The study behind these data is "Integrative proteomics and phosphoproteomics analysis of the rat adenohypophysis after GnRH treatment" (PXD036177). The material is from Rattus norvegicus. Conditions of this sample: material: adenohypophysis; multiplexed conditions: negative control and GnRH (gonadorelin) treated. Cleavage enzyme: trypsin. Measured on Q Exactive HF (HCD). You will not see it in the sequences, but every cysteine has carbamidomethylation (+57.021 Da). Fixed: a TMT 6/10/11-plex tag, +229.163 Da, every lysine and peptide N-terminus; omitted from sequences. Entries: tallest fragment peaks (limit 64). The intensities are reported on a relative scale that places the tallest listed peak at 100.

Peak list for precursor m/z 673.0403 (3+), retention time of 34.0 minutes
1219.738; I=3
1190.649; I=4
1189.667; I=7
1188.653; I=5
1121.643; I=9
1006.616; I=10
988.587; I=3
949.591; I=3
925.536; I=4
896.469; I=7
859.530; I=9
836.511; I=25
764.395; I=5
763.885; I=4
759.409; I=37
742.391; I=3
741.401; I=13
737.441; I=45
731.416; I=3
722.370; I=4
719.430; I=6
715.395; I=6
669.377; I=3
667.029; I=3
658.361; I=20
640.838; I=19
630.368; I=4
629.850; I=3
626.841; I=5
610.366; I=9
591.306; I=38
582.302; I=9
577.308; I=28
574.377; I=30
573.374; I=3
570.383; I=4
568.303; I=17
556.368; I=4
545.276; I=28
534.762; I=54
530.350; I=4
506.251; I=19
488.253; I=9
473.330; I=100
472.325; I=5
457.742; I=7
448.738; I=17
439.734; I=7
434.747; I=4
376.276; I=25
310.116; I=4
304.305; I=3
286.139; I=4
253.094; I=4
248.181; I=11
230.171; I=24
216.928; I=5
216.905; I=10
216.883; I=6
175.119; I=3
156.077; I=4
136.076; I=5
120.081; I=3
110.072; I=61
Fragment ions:
| m/z | ion |
|---|---|
| 110.072 | H immonium |
| 136.076 | Y immonium |
| 230.171 | cleaved tag |
| 253.094 | int(HN(deam)) |
| 286.139 | int(N(deam)GI) |
| 310.116 | int(HN(deam)G) |
| 376.276 | y1 |
| 439.734 | b6-H2O++ |
| 448.738 | b6++ |
| 473.330 | y2 |
| 506.251 | b7++ |
| 534.762 | b8++ |
| 545.276 | b3 |
| 556.368 | y3-H2O |
| 574.377 | y3 |
| 582.302 | b9-H2O++ |
| 591.306 | b9++ |
| 629.850 | y9++ |
| 630.368 | a4 |
| 640.838 | b10++ |
| 658.361 | b4 |
| 719.430 | y4-H2O |
| 722.370 | b11++ |
| 731.416 | a5 |
| 737.441 | y4 |
| 741.401 | b5-H2O |
| 759.409 | b5 |
| 763.885 | b12-H2O++ |
| 836.511 | y5 |
| 896.469 | b6 |
| 949.591 | y6 |
| 1006.616 | y7 |
| 1121.643 | y8 |
Interpretation: AEDITHN(deam)GIVYTPK (high)
Mods: deamidation on N7
Molecular formula: C85[13C]8H147N19[15N]2O28
Error: +2.8 ppm
Share of listed intensity explained: 77%
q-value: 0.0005
Stretches of unproven order: A1-D3